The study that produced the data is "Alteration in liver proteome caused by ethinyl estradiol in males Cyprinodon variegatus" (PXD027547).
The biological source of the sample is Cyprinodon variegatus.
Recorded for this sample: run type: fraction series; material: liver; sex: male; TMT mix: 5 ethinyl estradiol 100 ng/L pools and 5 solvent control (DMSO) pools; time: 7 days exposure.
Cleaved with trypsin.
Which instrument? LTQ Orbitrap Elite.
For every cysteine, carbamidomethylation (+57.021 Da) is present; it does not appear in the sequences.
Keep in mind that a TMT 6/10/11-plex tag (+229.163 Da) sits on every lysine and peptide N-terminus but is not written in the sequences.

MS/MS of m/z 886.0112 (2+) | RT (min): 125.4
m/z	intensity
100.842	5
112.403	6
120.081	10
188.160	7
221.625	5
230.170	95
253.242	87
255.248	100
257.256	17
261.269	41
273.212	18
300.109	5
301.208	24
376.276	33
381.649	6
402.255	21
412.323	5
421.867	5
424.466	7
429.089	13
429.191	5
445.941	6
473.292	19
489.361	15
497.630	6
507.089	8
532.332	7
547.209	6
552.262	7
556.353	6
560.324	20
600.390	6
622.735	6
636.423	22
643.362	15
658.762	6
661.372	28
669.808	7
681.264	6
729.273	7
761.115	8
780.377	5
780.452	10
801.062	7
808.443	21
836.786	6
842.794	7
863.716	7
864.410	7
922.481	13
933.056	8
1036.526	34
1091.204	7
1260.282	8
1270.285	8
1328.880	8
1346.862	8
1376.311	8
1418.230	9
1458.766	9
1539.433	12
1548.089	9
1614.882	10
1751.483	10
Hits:
1) ATASTFNNVFIK	99%
Modified residues: only the fixed ones
Elemental formula: C76[13C]8H133N17[15N]2O22
Calculated monoisotopic mass: 1770.0082 Da
Error: -0.2 ppm
Matched intensity: 41%
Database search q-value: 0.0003
Source protein: Arachidonate 15-lipoxygenase B-like (A0A3Q2GQK1)
Measured neutral mass: 1770.008 Da
Order taken from the database: none
Fragment ions:
100.842	5	?
112.403	6	?
120.081	10	immonium F
188.160	7	?
221.625	5	?
230.170	95	tag ion
253.242	87	?
255.248	100	?
257.256	17	?
261.269	41	?
273.212	18	a(1)
300.109	5	?
301.208	24	b(1)
376.276	33	y(1)
381.649	6	?
402.255	21	b(2)
412.323	5	?
421.867	5	?
424.466	7	?
429.089	13	?
429.191	5	?
445.941	6	?
473.292	19	b(3)
489.361	15	y(2)
497.630	6	?
507.089	8	?
532.332	7	a(4)
547.209	6	?
552.262	7	?
556.353	6	?
560.324	20	b(4)
600.390	6	?
622.735	6	?
636.423	22	y(3)
643.362	15	b(5)-H2O
658.762	6	?
661.372	28	b(5)
669.808	7	?
681.264	6	?
729.273	7	?
761.115	8	?
780.377	5	?
780.452	10	?
801.062	7	?
808.443	21	b(6)
836.786	6	?
842.794	7	?
863.716	7	?
864.410	7	?
922.481	13	b(7)
933.056	8	?
1036.526	34	b(8)
1091.204	7	?
1260.282	8	?
1270.285	8	?
1328.880	8	?
1346.862	8	?
1376.311	8	?
1418.230	9	?
1458.766	9	?
1539.433	12	?
1548.089	9	?
1614.882	10	?
1751.483	10	?